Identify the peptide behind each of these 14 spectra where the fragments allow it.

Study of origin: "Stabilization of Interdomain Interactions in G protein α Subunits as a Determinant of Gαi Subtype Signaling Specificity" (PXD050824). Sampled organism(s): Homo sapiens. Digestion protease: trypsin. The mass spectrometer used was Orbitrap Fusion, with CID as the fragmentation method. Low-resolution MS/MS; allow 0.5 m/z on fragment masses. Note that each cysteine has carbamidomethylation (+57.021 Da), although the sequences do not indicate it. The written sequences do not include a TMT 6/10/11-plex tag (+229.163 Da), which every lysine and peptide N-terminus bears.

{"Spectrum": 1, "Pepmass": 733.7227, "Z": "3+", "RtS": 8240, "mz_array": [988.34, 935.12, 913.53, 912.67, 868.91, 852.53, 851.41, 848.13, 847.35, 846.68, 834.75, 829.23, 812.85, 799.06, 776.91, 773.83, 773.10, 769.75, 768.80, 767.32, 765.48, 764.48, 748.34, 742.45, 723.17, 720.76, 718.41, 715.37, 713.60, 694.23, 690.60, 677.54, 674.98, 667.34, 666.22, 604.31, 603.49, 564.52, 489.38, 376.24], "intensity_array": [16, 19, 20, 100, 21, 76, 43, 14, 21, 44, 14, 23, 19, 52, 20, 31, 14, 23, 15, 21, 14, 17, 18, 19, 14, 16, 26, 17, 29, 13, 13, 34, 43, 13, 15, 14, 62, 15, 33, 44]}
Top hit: AFNMASPESDFGINLK
Posterior probability: 90%
Annotated peaks: {"912.67": "b15^2", "603.49": "y3", "799.06": "b13^2", "376.24": "y1", "851.41": "b6", "674.98": "y10^2", "489.38": "y2", "773.83": "y5", "718.41": "y11^2", "742.45": "b12^2", "764.48": "b5", "604.31": "y3 13C"}

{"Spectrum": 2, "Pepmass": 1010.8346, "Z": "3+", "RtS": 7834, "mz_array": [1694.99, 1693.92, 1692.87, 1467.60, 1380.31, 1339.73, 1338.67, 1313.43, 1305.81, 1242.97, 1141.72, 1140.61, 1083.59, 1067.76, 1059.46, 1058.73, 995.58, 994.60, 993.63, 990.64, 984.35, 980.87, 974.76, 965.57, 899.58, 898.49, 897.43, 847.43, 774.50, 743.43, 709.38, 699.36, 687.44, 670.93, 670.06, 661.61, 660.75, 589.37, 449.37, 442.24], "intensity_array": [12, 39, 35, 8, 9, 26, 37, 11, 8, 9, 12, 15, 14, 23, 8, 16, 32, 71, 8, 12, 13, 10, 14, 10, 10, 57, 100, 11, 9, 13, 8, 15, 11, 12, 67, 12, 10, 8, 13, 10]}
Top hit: SSLGLSGYPLTEEEPGTGEPGPGGPYPR
Posterior probability: 90%
Annotated peaks: {"897.43": "y9", "994.60": "b8", "670.06": "y14^2", "898.49": "y9 13C", "1693.92": "b14 13C", "1338.67": "y14", "1692.87": "b14", "995.58": "b8 13C", "1339.73": "y14 13C", "1067.76": "b19^2", "1058.73": "b19-H2O^2", "1083.59": "y11", "974.76": "b17^2", "743.43": "y7", "449.37": "y9^2", "687.44": "b5", "965.57": "b17-H2O^2", "1380.31": "b26^2", "774.50": "b6", "1467.60": "y15", "1305.81": "b11", "589.37": "y5"}

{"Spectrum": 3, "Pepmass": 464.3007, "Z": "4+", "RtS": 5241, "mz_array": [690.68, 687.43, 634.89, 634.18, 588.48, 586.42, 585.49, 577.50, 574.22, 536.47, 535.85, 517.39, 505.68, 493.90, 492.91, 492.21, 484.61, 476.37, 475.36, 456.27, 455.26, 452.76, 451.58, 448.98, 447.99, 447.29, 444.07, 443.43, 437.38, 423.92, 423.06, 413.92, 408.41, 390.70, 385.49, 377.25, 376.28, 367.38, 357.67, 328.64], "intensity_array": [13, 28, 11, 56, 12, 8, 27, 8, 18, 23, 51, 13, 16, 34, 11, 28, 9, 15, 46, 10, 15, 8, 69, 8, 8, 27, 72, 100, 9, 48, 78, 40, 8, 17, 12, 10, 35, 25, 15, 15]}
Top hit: KLN(deam)GHSGLIVK
Posterior probability: 55%
Annotated peaks: {"423.06": "b8^3 or y6^2", "634.18": "b8^2 or y10^2", "475.36": "y2", "376.28": "y1", "493.90": "b10^3", "476.37": "y2 13C", "690.68": "b9^2", "588.48": "y3", "377.25": "y1 13C", "577.50": "b7^2", "408.41": "b3^2"}

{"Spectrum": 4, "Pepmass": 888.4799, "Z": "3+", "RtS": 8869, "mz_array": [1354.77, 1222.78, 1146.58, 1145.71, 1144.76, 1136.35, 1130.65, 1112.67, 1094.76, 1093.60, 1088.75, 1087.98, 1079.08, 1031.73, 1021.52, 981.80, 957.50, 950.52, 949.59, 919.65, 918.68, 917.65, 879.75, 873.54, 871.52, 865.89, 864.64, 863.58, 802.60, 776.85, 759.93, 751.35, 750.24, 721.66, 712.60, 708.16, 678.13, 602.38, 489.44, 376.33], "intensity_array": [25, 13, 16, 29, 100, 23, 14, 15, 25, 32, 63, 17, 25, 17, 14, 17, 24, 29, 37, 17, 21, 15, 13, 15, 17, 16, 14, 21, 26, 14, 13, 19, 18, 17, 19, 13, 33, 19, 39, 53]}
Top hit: STAISLFYELSEN(deam)DLNFIK
Posterior probability: 75%
Alternative assignments: STAISLFYELSENDLN(deam)FIK (confidence 20%)
Annotated peaks (first sequence): {"1144.76": "b18^2", "376.33": "y1", "489.44": "y2", "949.59": "b7", "678.13": "b10^2", "1093.60": "y7", "802.60": "b6", "1354.77": "b10", "1094.76": "y7 13C", "1079.08": "b17-H2O^2 or y16-H2O^2", "957.50": "b15^2", "863.58": "y5", "602.38": "b4", "721.66": "b11^2", "1031.73": "y15^2", "1087.98": "b17^2 or y16^2", "1112.67": "b8", "864.64": "y5 13C", "776.85": "y11^2 or b12-H2O^2", "1222.78": "y8"}

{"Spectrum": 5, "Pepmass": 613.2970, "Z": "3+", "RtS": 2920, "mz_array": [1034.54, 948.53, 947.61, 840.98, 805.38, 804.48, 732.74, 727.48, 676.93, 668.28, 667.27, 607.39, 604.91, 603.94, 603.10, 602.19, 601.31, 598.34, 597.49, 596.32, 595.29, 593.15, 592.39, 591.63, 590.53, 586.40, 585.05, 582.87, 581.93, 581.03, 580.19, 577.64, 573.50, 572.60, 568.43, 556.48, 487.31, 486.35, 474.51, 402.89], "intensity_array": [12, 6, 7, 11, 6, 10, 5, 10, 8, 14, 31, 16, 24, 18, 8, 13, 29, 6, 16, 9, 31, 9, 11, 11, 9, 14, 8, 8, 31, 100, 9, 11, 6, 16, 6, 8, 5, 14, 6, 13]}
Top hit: QQPSGYGSHGYNTGR
Posterior probability: 99%
Annotated peaks: {"667.27": "y6", "607.39": "prec-H2O^3", "586.40": "b9^2", "486.35": "b2", "668.28": "y6 13C", "402.89": "y7^2", "1034.54": "b8", "592.39": "y5-H2O", "727.48": "b5", "556.48": "y10^2", "676.93": "y13^2", "585.05": "y11^2", "947.61": "b7", "474.51": "b7^2", "487.31": "b2 13C"}

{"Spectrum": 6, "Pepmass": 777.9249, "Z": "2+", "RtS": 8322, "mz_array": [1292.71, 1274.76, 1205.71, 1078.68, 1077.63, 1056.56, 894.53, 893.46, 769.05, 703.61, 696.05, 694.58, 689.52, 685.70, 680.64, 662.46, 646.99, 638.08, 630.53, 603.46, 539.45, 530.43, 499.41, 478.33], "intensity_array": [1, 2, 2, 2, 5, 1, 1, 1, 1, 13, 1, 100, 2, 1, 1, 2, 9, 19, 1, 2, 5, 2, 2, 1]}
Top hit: AVVYSNTIQSIM
Posterior probability: 90%
Annotated peaks: {"1077.63": "b8", "1078.68": "b8 13C", "1274.76": "b10-H2O", "1205.71": "b9", "499.41": "b3", "662.46": "b4", "1292.71": "b10"}

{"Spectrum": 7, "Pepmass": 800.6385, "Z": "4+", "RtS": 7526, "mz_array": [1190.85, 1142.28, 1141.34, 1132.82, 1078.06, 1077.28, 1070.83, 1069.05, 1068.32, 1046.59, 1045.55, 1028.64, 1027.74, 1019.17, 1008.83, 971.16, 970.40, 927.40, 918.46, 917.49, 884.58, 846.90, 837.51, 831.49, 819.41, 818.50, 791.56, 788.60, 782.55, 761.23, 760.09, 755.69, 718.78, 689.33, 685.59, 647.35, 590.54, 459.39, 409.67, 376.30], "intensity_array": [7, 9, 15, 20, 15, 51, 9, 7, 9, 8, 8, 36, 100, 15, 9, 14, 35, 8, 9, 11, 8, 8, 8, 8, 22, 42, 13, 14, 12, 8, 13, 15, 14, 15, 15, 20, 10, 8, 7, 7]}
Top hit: SGDTVEVQVN(deam)GNLVREPDHMELEEDR as its M+2 isotope
Posterior probability: 30%
Alternative assignments: SGDTVEVQVNGN(deam)LVREPDHMELEEDR as its M+2 isotope (confidence 20%)
Annotated peaks (first sequence): {"1027.74": "y17^2", "1077.28": "y18^2", "818.50": "b6", "970.40": "y16^2 or b24^3", "819.41": "b6 13C", "647.35": "y16^3", "1141.34": "y19^2", "689.33": "b5", "685.59": "y17^3", "760.09": "b19^3", "917.49": "b7", "1008.83": "b25^3", "1070.83": "b18^2", "459.39": "b7^2", "884.58": "y14^2", "1045.55": "b8", "927.40": "b23^3", "837.51": "y21^3", "409.67": "b6^2", "1190.85": "y20^2"}

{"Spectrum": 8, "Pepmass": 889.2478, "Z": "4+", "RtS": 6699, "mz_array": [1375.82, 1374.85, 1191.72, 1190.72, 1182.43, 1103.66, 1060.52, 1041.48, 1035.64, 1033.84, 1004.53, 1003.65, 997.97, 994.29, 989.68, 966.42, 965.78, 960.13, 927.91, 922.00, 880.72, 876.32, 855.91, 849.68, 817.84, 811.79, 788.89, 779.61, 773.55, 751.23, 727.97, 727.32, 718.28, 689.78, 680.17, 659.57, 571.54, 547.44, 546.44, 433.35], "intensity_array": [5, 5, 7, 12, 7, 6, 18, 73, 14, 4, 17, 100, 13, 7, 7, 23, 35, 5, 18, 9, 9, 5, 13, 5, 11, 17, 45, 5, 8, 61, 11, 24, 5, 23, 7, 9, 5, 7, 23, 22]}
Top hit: TPVKEQPQLTSTCHIAISNSENLLGK as its M+1 isotope
Posterior probability: 90%
Annotated peaks: {"1003.65": "b23^3 or y23-H2O^3", "751.23": "b16^3", "788.89": "b17^3", "727.32": "b15^3", "546.44": "y3", "689.78": "b14^3", "433.35": "y2", "927.91": "b21^3", "855.91": "b19^3", "1190.72": "y9", "817.84": "b18^3", "659.57": "y4", "773.55": "y5", "1182.43": "b17^2", "547.44": "y3 13C", "989.68": "y7", "1191.72": "y9 13C", "1103.66": "y8", "1375.82": "y11 13C", "571.54": "b6^2", "1374.85": "y11", "1033.84": "b14^2"}

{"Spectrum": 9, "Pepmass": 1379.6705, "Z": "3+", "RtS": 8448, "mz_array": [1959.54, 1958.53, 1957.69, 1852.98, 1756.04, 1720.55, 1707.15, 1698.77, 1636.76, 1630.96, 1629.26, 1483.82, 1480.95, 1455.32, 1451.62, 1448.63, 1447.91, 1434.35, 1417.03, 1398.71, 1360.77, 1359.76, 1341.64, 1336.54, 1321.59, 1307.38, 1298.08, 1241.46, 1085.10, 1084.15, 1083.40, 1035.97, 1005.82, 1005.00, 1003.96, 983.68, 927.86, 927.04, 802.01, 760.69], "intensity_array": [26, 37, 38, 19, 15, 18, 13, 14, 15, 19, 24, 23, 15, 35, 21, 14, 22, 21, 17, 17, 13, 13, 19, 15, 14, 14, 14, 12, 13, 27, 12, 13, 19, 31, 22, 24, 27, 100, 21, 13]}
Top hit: VEEADGGLQINVDEEPFVLPPAGEMEQDAQAPDLQR as its M+1 isotope
Posterior probability: 60%
Annotated peaks: {"927.04": "y17^2", "983.68": "y18^2", "1852.98": "y17", "1341.64": "y24^2", "1756.04": "y16", "1448.63": "y26^2", "1698.77": "b14", "1241.46": "b10"}

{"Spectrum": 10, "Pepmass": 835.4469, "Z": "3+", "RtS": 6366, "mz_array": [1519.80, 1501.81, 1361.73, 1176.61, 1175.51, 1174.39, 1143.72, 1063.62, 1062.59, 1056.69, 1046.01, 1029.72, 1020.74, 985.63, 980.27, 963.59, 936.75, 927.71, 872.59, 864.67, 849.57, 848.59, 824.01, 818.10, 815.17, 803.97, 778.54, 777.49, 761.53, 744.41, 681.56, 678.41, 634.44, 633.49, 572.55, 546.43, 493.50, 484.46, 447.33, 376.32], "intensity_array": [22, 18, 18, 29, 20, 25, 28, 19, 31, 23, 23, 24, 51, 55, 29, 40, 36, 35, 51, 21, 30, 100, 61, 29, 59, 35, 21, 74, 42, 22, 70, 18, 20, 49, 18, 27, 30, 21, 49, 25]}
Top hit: AETFVWVNNASAHSQSVAK
Posterior probability: 99%
Annotated peaks: {"848.59": "y6", "777.49": "b5", "681.56": "b10^2", "985.63": "y7", "872.59": "b14^2", "1020.74": "b17-H2O^2", "447.33": "y2", "633.49": "y4", "761.53": "y5", "963.59": "b6", "936.75": "b15^2", "927.71": "b15-H2O^2", "1062.59": "b7", "493.50": "y7^2", "849.57": "y6 13C", "980.27": "b16^2", "1176.61": "b8", "1143.72": "y9", "546.43": "y3", "376.32": "y1", "1029.72": "b17^2", "1056.69": "y8", "744.41": "y5-NH3", "1519.80": "b12", "778.54": "b5 13C", "864.67": "y14^2", "634.44": "y4 13C", "1063.62": "b7 13C", "572.55": "y9^2", "1361.73": "b10", "1501.81": "b12-H2O", "678.41": "b4"}

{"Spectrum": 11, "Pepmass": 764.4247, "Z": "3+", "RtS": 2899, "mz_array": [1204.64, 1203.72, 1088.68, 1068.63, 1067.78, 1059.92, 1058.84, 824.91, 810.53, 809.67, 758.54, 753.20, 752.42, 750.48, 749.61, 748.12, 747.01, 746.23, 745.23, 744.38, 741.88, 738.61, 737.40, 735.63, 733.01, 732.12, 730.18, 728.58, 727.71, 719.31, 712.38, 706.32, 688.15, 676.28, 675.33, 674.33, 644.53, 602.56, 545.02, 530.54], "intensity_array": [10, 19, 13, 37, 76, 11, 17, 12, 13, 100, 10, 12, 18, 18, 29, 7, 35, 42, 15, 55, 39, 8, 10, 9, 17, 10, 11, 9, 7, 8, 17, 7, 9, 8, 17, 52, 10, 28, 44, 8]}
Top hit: unidentified

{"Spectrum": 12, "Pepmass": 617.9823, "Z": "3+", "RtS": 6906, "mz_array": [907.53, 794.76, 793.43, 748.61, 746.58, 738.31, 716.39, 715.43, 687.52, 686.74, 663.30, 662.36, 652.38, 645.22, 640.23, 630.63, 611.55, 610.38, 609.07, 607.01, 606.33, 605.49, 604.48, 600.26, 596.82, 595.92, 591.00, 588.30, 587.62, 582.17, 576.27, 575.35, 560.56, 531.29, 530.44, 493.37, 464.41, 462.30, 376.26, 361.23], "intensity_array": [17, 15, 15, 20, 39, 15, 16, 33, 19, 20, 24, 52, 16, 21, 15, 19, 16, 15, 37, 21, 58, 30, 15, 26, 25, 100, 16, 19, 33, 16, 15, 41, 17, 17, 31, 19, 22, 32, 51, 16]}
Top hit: IN(deam)GTVTENMSLTDAR
Posterior probability: 90%
Annotated peaks: {"595.92": "b9^2", "662.36": "y6", "575.35": "y5", "746.58": "b12^2", "715.43": "b5", "462.30": "y4", "530.44": "b8^2", "663.30": "y6 13C", "907.53": "y8", "361.23": "y3", "716.39": "b5 13C", "576.27": "y5 13C", "793.43": "y7"}

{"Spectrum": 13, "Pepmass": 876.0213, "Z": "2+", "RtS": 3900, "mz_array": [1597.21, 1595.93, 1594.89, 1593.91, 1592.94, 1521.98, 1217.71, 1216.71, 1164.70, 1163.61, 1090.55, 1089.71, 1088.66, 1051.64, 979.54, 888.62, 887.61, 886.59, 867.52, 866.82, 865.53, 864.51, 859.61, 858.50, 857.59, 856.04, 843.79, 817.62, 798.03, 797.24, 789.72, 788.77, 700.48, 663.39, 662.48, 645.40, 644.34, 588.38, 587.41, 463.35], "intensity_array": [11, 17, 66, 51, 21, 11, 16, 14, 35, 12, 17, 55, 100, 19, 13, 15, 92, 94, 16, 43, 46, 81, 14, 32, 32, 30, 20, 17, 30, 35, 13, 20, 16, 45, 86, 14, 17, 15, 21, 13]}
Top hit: KLADSDQASK as its M+1 isotope
Posterior probability: 99%
Annotated peaks: {"1088.66": "b6", "886.59": "b4", "662.48": "y4", "864.51": "y6", "1089.71": "b6 13C", "865.53": "y6 13C", "663.39": "y4 13C", "866.82": "prec-H2O^2", "587.41": "b1", "644.34": "b8^2 or y4-H2O", "700.48": "b2", "1216.71": "b7", "979.54": "y7", "463.35": "y2", "1163.61": "y9"}

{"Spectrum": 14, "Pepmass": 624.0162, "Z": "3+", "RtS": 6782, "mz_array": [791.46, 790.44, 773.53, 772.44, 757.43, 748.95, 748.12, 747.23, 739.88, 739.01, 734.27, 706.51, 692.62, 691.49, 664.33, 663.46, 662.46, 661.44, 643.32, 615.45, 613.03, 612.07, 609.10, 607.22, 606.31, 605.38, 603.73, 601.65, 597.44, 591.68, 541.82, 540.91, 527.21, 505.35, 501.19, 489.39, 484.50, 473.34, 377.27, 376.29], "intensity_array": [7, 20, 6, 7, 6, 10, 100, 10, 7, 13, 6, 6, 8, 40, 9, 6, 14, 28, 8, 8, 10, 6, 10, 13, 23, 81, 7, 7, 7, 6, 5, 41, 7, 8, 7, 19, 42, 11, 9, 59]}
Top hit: HSEALEALEN(deam)GIK
Posterior probability: 90%
Annotated peaks: {"748.12": "b12^2", "605.38": "b9^2", "376.29": "y1", "484.50": "b7^2", "540.91": "b8^2", "691.49": "b11^2", "661.44": "y4", "790.44": "y5", "489.39": "y2", "662.46": "y4 13C", "739.01": "b12-H2O^2", "609.10": "y9^2", "377.27": "y1 13C", "772.44": "y5-H2O", "791.46": "y5 13C"}